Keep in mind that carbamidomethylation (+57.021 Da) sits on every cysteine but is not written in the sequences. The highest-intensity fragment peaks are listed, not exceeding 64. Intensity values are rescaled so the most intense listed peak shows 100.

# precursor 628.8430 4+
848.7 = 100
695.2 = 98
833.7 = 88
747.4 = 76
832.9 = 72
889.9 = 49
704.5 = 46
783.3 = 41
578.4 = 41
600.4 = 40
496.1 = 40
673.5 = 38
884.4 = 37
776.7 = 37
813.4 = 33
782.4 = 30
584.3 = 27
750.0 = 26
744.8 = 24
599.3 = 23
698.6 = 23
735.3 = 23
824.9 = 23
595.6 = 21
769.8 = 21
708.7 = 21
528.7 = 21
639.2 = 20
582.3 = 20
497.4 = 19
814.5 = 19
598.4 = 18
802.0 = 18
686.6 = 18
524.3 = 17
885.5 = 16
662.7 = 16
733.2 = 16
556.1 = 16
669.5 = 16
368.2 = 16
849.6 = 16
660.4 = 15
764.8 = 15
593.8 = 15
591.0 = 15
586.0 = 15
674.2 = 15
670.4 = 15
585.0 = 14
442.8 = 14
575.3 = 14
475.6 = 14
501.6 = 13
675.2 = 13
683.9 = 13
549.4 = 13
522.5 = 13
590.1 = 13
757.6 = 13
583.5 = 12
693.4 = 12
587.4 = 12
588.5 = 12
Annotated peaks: 524.3 y4, 813.4 y7 +GMT, 884.4 y8 +A, 673.5 y12(2+), 782.4 y14(2+) +AF, 832.9 y15(2+) +T, 889.9 y16(2+) +L, 704.5 y19(3+) +PVH, 598.4 b6, 735.3 b7 +H, 584.3 b11(2+), 669.5 b13(2+) +LG, 814.5 y7+i, 885.5 y8+i
Sequence: DASKPVHLTAFLGYKAGMTHIVR - 0.99
Molecular formula: C114H182N32O30S | Calculated mass: 2511.3420 Da | Mass error: +0.3 ppm | Matched intensity: 26% | Backbone bonds with an ion: 10 of 22 | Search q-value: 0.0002

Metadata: This sample is of Schizosaccharomyces pombe OY26 origin. The sample: strain: oy26; material: whole cell lysate; extract: in-gel digest with AspN. Digestion enzyme: Asp-N. Spectra were recorded on LTQ Orbitrap Elite using CID fragmentation. The fragment scans are low resolution (about ±0.5 m/z).